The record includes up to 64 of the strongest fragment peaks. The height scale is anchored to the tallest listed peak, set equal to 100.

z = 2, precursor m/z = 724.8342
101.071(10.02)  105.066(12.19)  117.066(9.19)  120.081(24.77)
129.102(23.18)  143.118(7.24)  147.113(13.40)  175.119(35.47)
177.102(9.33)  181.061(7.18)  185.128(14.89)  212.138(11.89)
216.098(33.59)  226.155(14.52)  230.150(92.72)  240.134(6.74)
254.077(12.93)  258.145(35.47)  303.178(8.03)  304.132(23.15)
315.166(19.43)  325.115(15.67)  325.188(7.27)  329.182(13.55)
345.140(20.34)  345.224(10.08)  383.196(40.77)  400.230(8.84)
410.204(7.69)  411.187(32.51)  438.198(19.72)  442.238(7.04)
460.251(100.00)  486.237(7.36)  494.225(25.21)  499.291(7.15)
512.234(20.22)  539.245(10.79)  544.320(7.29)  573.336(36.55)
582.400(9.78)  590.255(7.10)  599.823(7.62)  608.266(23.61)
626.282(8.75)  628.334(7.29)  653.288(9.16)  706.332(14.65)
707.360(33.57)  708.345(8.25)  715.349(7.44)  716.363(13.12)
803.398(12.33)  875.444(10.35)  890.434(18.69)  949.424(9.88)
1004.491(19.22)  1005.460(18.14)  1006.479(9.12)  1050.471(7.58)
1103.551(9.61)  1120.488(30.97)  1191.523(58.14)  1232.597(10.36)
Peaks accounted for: y1+ +R at 175.119, y2+ +Q at 303.178, y4+ +QL at 544.320, y6+ +GD at 716.363, y7+ +S at 803.398, y8+ +S at 890.434, y9+ +D at 1005.460, y10+ +D at 1120.488, y11+ +A at 1191.523, b2+ +[+57.0215]-SL at 258.145, b3+ +A at 329.182, y9-H2O++ at 494.225, b2-H2O+ at 240.134, a1+ at 117.066, a2+ at 230.150, Imm-Q at 101.071
Matches: {"[+57.0215]-SLADDSSGDQLQR": "more likely than not"}

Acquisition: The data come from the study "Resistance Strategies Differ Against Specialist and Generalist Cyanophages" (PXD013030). Recorded for this sample: organism: Synechococcus; treatment: cyanophage infection. Proteolysis was carried out with trypsin. Instrument = Q Exactive; fragmentation = HCD.